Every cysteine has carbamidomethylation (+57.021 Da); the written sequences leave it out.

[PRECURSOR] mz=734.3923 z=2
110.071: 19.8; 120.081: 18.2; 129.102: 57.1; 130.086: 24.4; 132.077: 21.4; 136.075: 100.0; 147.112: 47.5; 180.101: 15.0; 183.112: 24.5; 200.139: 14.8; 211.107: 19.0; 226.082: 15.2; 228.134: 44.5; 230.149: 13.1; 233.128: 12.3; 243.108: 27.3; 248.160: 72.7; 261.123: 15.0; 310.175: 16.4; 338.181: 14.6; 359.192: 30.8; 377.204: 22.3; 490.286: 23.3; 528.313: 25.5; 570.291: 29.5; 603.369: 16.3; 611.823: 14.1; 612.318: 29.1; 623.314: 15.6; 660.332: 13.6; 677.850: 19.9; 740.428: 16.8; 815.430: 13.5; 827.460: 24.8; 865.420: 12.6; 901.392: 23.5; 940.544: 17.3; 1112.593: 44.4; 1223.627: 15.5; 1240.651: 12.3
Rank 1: INQGDLSHLIETK, very high
Modifications: none
Theoretical neutral mass: 1466.7729 Da
Share of listed intensity explained: 66%
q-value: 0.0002
Order not shown by the fragments: G4-D5
Interpreted peaks: {"y2": 248.160, "y1-H2O": 129.102, "y1": 147.112, "b2": 228.134, "y10": 1112.593, "y3-H2O": 359.192, "y11-NH3++": 612.318, "internal-NQ": 243.108, "y7": 827.460, "y1-NH3": 130.086, "y4": 490.286, "y3": 377.204, "y12++": 677.850, "H immonium": 110.071, "b2-NH3": 211.107, "y8": 940.544, "y6": 740.428, "y5": 603.369, "b6-H2O": 623.314, "y11-NH3": 1223.627, "a2": 200.139, "b3-H2O": 338.181, "y11-H2O++": 611.823, "y2-H2O": 230.149, "b8": 865.420, "y11": 1240.651}

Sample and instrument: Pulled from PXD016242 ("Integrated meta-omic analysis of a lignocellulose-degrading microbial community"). Proteins were digested with trypsin. Fragmentation by HCD; spectra measured on Q Exactive.